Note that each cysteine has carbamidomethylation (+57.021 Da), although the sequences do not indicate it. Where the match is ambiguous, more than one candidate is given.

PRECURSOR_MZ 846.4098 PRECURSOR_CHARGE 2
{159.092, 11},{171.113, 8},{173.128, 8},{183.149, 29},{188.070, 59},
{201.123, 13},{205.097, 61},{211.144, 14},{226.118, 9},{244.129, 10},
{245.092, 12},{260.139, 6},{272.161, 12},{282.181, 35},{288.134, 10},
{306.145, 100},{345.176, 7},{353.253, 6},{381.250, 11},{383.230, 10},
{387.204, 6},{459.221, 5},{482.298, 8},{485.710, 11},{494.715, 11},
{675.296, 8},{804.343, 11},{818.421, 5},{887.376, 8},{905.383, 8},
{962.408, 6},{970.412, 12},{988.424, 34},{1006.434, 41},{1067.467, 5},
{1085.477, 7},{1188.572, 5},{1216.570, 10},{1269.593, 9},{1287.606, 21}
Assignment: DKTNSEETTPIAVTW (0.99)
Modified residues: none
Molecular formula: C73H114N18O28
Calculated monoisotopic mass: 1690.8050 Da
Precursor mass error: +0.0 ppm
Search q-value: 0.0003
Source protein: Probable methylenetetrahydrofolate reductase (NADPH) (mthf-1, Q17693)
Protein positions: 565-579
Organism: Caenorhabditis elegans
Observed mass: 1690.805 Da
Stretches of unproven order: D1-K2, S5-E6, P10-I11
Fragment annotation:
ion	m/z
y2	306.15
y1	205.10
b9	1006.43
internal PIA	282.18
b9-H2O	988.42
internal PI-CO	183.15
b12	1287.61
internal PI	211.14
internal VT	201.12
internal AVT	272.16
internal PIAV	381.25
b9-H2O++	494.72
b7	804.34
immonium W	159.09
b11	1216.57
b2	244.13
internal TPIA	383.23
y2-H2O	288.13
b12-H2O	1269.59
b2-H2O	226.12
internal VT-CO	173.13
b6	675.30
internal AV	171.11
internal PIAVT	482.30
b8	905.38
b8-H2O	887.38
b10-H2O	1085.48
b3	345.18
y3-H2O	387.20
b4	459.22
a11	1188.57

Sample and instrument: Origin (species): Caenorhabditis elegans. Recorded for this sample: strain: syp-4::ha(ie29); gfp::cosa-1(meIs8); genotype: HA-tagged SYP-4, GFP-tagged COSA-1; material: meiotic nuclei from germline; time: young adult (48 hours after L1); medium: peptone-enriched nematode growth medium with E. coli OP50; treatment: bait: anti-HA antibody (SYP-4::HA); extract: anti-HA immunoprecipitation, in-gel digestion. Digestion was done with chymotrypsin.